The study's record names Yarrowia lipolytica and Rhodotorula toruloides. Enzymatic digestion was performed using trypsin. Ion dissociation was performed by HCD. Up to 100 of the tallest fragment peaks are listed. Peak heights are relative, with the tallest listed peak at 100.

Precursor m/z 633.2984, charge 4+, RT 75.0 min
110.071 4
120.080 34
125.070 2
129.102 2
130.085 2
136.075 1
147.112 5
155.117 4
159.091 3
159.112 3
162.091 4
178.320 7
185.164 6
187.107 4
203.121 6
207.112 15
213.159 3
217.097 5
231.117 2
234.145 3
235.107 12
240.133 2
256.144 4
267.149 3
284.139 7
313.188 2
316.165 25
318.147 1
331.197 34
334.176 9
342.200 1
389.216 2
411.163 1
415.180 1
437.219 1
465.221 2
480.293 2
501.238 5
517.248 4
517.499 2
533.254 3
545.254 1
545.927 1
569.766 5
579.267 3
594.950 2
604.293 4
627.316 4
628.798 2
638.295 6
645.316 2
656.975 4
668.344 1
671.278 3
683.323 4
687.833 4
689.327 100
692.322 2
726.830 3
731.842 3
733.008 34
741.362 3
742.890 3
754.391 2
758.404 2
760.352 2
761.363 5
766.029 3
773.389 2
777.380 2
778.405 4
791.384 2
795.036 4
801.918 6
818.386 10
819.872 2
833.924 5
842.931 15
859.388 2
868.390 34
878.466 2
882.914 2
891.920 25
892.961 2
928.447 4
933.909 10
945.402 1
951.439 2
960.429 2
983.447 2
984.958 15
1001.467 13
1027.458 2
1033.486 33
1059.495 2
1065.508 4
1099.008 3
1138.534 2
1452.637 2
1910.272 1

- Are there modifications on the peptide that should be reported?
  No modifications to list.

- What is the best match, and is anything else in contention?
  FSVMPWFNFVHHPYHGTDPSK - 0.99

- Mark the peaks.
  110.071: immonium H | 120.080: immonium F | 129.102: y1-H2O | 130.085: y1-NH3 | 136.075: immonium Y | 147.112: y1 | 159.091: immonium W | 159.112: internal SV-CO | 187.107: internal SV | 203.121: internal VM-CO | 207.112: a2 | 217.097: b2-H2O | 231.117: internal VM | 234.145: y2 | 235.107: b2 | 256.144: internal PW-CO | 284.139: internal PW | 313.188: y3-H2O | 316.165: b3-H2O | 318.147: internal SVM | 331.197: y3 | 334.176: b3 | 411.163: internal HGTD | 415.180: internal MPW | 437.219: a4 | 465.221: b4 | 501.238: y9 2+ | 545.254: internal PWFN | 545.927: y14 3+ | 569.766: y10 2+ | 594.950: y15 3+ | 604.293: y6 | 628.798: precursor-H2O 4+ | 638.295: y11 2+ | 656.975: y16 3+ | 671.278: internal PYHGTD | 687.833: y12 2+ | 689.327: y17 3+ | 692.322: internal PWFNF | 733.008: y18 3+ | 761.363: y13 2+ | 766.029: y19 3+ | 791.384: internal PWFNFV | 795.036: y20 3+ | 818.386: y14 2+ | 882.914: y15-H2O 2+ | 891.920: y15 2+ | 984.958: y16 2+ | 1001.467: y9 | 1033.486: y17 2+ | 1099.008: y18 2+ | 1138.534: y10

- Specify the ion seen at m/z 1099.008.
  Ion y18 2+ is the peak at m/z 1099.008: the last 18 residues (MPWFNFVHHPYHGTDPSK), charge 2+.